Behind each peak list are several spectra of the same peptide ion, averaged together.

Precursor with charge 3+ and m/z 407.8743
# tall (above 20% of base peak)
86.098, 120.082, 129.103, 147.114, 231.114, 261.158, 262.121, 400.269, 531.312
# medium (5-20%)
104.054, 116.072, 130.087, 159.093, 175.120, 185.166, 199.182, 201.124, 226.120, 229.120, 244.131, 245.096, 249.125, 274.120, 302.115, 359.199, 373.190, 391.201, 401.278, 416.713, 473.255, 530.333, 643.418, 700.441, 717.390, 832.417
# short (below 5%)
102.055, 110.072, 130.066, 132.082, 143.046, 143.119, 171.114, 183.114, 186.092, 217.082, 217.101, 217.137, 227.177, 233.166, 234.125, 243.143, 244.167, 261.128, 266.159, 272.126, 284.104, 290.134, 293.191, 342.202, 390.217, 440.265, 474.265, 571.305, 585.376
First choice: EFLDWMPKR (confidence 0.99)
PTMs: none
Backbone bonds with an ion: 6 of 8
Residues the ladder does not order: E1-F2, P7-K8
Fragment annotation:
m/z 86.10: Imm-L/I
m/z 102.06: a1
m/z 104.05: Imm-M
m/z 120.08: Imm-F
m/z 159.09: Imm-W
m/z 175.12: y1
m/z 201.12: int(LD-28)
m/z 229.12: int(LD)
m/z 233.17: int(FL-28)
m/z 249.13: a2
m/z 261.16: int(FL)
m/z 266.16: y4^2+
m/z 274.12: int(DW-28)
m/z 302.12: int(DW)
m/z 359.20: y5^2+
m/z 400.27: y3
m/z 401.28: y3 13C
m/z 416.71: y6^2+
m/z 473.26: y7^2+
m/z 531.31: y4
m/z 717.39: y5
m/z 832.42: y6

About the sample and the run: Organism: Escherichia coli. The data were collected using HCD fragmentation.